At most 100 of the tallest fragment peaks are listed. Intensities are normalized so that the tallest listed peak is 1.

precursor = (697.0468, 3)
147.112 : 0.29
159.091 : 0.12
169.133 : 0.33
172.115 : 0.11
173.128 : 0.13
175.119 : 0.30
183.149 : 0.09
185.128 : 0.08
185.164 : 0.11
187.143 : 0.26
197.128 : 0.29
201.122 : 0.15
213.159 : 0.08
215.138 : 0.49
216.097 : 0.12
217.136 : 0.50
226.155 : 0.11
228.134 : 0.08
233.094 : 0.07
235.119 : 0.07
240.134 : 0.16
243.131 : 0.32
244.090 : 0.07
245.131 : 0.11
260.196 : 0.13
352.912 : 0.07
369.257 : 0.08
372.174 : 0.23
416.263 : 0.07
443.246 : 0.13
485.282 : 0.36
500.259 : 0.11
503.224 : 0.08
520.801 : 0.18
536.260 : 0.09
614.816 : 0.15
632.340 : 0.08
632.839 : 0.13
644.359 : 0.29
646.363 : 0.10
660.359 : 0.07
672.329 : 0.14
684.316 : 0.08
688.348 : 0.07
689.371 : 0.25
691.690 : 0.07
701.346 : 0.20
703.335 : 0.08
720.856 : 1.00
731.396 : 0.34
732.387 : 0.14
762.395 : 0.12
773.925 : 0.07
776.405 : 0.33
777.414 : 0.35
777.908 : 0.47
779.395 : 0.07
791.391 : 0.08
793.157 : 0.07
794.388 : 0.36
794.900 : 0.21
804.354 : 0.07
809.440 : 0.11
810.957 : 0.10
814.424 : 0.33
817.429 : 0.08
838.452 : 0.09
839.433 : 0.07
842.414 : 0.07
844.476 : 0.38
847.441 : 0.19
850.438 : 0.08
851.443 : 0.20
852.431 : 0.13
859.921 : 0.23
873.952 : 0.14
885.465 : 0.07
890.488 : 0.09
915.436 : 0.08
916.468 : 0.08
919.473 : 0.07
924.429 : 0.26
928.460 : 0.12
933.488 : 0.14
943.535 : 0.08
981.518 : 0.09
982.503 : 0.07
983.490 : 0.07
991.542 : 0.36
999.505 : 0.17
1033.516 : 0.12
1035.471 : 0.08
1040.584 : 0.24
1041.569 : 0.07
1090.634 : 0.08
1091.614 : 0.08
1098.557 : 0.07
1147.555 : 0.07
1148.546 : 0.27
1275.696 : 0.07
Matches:
1. KELSENINAVTLMKEELK, probability 99%
Modifications: none
Theoretical neutral mass: 2088.1137 Da
Precursor error: +2.4 ppm
Bond coverage: 10 of 17
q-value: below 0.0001
Protein: Golgin subfamily A member 4 (GOLGA4, Q13439)
Residues: 1346-1363
Organism: Homo sapiens
Matched peaks:
mz,ion
147.112,y1
240.134,b2-H2O
260.196,y2
372.174,int(EEL)
500.259,b9²⁺
646.363,y5
684.316,b6-NH3
701.346,b6
777.414,y6
777.908,b14-NH3²⁺
814.424,b7
842.414,b15-NH3²⁺
851.443,y15-NH3²⁺
890.488,y7
928.460,b8
981.518,b9-H2O
982.503,b9-NH3
991.542,y8
999.505,b9
1090.634,y9
1098.557,b10
1275.696,y11

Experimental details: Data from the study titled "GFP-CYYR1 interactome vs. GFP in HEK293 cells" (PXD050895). The sample derives from Homo sapiens. Sample conditions: strain: HEK293; material: cell lysate; extract: GFP-Trap affinity pull-down. The digestion used trypsin. Measured on Q Exactive HF-X (HCD).